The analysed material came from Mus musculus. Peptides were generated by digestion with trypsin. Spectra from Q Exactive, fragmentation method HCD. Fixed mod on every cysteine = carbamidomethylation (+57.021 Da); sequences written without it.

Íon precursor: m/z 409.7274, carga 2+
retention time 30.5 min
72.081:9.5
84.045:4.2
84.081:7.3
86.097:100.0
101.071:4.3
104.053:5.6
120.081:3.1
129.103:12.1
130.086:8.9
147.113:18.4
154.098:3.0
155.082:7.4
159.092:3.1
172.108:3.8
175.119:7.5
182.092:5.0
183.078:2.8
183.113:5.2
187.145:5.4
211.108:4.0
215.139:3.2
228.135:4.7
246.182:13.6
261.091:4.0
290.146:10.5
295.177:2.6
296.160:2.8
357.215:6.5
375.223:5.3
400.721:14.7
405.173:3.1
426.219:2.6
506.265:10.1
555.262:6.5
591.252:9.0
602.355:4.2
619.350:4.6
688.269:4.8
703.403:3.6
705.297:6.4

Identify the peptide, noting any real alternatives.
QALMEVK
Confidence in the match: 0.99

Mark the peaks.
Imm-V	72.081
Imm-E-H2O	84.045
Imm-K-NH3	84.081
Imm-L/I	86.097
a1	101.071
Imm-M	104.053
y1-H2O	129.103
y1-NH3	130.086
y1	147.113
a2	172.108
b2-H2O	182.092
b2-NH3	183.078
y2	246.182
internal ME	261.091
b3-H2O	295.177
b3-NH3	296.160
y3-H2O	357.215
y3	375.223
prec-H2O++	400.721
b4-H2O	426.219
y4	506.265
b5-H2O	555.262
y5	619.350